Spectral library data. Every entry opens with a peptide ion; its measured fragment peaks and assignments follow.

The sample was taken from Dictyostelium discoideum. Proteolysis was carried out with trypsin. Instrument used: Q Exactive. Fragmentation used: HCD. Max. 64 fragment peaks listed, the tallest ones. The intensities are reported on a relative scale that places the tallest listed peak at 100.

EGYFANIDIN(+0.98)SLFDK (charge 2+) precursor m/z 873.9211
120.081 68 immonium F
129.103 10 y(1)-H2O
136.076 100 immonium Y
147.113 12 y(1)
169.061 9 b(2)-H2O
173.129 4 int SL-CO
186.088 4 int AN
187.072 21 b(2)
191.119 8 int FA-CO
200.140 9 int NI-CO
201.124 8 int SL
213.088 3
219.113 8 int FA
228.135 3 int NI
229.119 4 int ID
262.140 28 y(2)
283.144 14 int YF-CO
298.140 9 int IN(+0.98)S-H2O
304.130 17
311.140 4 int YF
316.151 8 int IN(+0.98)S
322.140 4 a(3)
332.124 15 b(3)-H2O
333.158 8 int FAN
343.163 10 int NID
350.135 32 b(3)
360.705 4
368.162 4 int GYF
376.190 4 int LFD
409.210 37 y(3)
414.198 9 int ANID
431.178 3 int DIN(+0.98)S
451.198 19
463.220 10 int N(+0.98)SLF
466.199 3
469.210 4
479.195 16 b(4)-H2O
522.297 24 y(4)
523.293 3
540.248 9 a(5)
550.232 10 b(5)-H2O
568.242 8 b(5)
578.244 8
609.327 66 y(5)
637.266 7
665.259 10 b(6)-NH3
691.333 7
706.345 6 y(6)-H2O
707.336 4
724.354 79 y(6)
750.365 8
837.438 46 y(7)
934.456 9 y(8)-H2O
952.465 63 y(8)
1065.551 23 y(9)
1070.514 7
1127.049 4
1162.566 7 y(10)-NH3
1179.593 32 y(10)
1181.587 4
1191.079 4
1233.606 4 y(11)-NH3
1250.630 28 y(11)
1397.706 12 y(12)
Confidence in the match: confident, 99%

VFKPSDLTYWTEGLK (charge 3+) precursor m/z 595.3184
129.103 74 y(1)-H2O
130.066 19
130.087 14 y(1)-NH3
132.081 5
136.066 5
136.076 92 immonium Y
147.113 21 y(1)
159.092 50 immonium W
170.061 4
187.088 3
187.145 4
191.082 12
201.125 3
219.150 36 a(2)
226.156 3 int KP
231.099 6 int TE
237.124 15
247.145 6 b(2)
260.197 3 y(2)
276.173 12 int FK
282.111 3 int PSD-H2O
288.118 18 int TEG
300.120 34 int PSD
317.219 39 y(3)
322.157 13 int YW-CO
337.680 5 b(6) 2+
350.153 4 int YW
358.686 4 y(6)-NH3 2+
373.209 6
380.224 3
385.210 17
401.203 5 int TEGL
410.205 4
413.205 18 int PSDL
428.208 4
428.259 5
446.262 31 y(4)
496.243 16
512.282 4
513.307 5
514.255 11 int PSDLT
541.301 18
547.311 90 y(5)
624.340 5
625.332 4
642.349 24
674.353 26 b(6)
697.352 4
715.373 5 y(6)-H2O
716.367 11 y(6)-NH3
733.391 100 y(6)
760.902 4
769.412 4
769.903 5
771.407 4
772.406 4
787.435 25 b(7)
789.427 4
805.408 6
870.477 12 b(8)-H2O
888.484 15 b(8)
896.453 50 y(7)
997.507 19 y(8)
1051.547 5 b(9)
Confidence in the match: confident, 99%